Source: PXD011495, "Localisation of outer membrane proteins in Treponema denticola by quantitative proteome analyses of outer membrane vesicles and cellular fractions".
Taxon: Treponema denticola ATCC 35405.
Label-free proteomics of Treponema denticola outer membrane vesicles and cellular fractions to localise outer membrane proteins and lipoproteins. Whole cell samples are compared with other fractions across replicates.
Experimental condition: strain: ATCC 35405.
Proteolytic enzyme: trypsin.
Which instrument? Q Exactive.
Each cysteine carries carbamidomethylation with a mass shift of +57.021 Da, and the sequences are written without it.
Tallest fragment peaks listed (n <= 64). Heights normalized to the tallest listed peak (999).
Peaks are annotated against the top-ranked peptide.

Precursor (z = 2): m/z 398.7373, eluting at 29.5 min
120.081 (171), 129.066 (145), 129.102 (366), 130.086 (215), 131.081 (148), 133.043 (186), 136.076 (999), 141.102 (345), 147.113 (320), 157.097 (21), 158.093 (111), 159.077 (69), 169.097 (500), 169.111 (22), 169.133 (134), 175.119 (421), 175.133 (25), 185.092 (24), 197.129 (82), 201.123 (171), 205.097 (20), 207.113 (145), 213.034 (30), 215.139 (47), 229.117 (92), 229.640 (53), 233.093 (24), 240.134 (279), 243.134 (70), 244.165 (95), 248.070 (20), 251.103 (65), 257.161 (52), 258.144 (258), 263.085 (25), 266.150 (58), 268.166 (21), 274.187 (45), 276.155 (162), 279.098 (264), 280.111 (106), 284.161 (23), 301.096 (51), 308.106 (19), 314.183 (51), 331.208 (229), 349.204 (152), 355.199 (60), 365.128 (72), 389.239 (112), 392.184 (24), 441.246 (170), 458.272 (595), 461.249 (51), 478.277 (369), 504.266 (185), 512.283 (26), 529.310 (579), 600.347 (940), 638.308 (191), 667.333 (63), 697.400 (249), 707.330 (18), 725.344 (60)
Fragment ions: 175.119 y1 +R | 274.187 y2 +V | 458.272 y4 +PS | 229.640 y4²⁺ | 529.310 y5 +A | 600.347 y6 +A | 697.400 y7 +P | 349.204 y7²⁺ | 197.129 b2 +VP | 268.166 b3 +A | 158.093 y1-NH3 | 257.161 y2-NH3 | 441.246 y4-NH3 | 512.283 y5-NH3 | 169.133 a2 | 240.134 internal PAA | 266.150 internal PSV-H2O | 284.161 internal PSV | 355.199 internal APSV
Interpretation: VPAAPSVR (confidence 0.99)
Modifications: none | Chemical formula: C35H61N11O10 | Precursor error: -0.3 ppm | Share of listed intensity explained: 38% | Bond coverage: 6 of 7 | Source protein: Redox-sensing transcriptional repressor Rex (rex, Q73LF2) | Position in protein: 6-13 | Precursor neutral mass: 795.460 Da